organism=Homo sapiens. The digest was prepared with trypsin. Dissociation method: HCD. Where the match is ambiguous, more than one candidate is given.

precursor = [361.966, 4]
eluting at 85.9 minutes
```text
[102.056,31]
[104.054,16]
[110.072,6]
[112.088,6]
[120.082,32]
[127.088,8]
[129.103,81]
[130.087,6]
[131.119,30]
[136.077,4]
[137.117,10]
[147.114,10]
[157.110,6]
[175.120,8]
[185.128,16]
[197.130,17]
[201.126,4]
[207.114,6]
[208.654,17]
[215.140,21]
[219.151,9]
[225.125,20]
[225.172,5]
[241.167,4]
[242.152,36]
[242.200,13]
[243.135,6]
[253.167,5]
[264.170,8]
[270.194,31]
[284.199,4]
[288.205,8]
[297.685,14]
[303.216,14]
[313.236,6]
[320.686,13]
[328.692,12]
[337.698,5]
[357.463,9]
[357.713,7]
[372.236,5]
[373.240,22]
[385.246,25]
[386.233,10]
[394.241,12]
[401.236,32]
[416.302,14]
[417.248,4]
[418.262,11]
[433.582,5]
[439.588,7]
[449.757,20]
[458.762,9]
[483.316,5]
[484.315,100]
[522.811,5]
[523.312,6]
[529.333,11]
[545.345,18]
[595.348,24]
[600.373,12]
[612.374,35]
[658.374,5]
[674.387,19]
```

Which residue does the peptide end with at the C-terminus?
Lysine [K].

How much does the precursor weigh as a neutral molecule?
It is 1443.835 Da, since (m/z − 1.00728) × 4 gives that value.

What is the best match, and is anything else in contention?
{"RLMKELEEIRK": "99%"}

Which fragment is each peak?
147.114 = y1 | 303.216 = y2 | 416.302 = y3 | 208.654 = y3^2+ | 545.345 = y4 | 674.387 = y5 | 337.698 = y5^2+ | 394.241 = y6^2+ | 458.762 = y7^2+ | 522.811 = y8^2+ | 270.194 = b2 | 401.236 = b3 | 529.333 = b4 | 658.374 = b5 | 386.233 = b6^2+ | 433.582 = b10^3+ | 129.103 = y1-18 | 130.087 = y1-17 | 264.170 = y4-18^2+ | 328.692 = y5-18^2+ | 449.757 = y7-18^2+ | 253.167 = b2-17 | 127.088 = b2-17^2+ | 320.686 = b5-18^2+ | 242.200 = a2 | 373.240 = a3 | 357.463 = precursor-18^4+ | 357.713 = precursor-17^4+ | 102.056 = imm(E) | 104.054 = imm(M) | 112.088 = imm(R-17) | 523.312 = y8^2+ 13C

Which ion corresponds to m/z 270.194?
Peak m/z 270.194 -> b2: the first 2 residues (RL), charge 1+.

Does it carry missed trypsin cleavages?
3 found, after R1, K4 and R10.

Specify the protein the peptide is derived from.
Ubiquitin-conjugating enzyme E2 L3 (UBE2L3, P68036), residues 6 to 16; the same sequence is also encoded elsewhere (other genes: 1).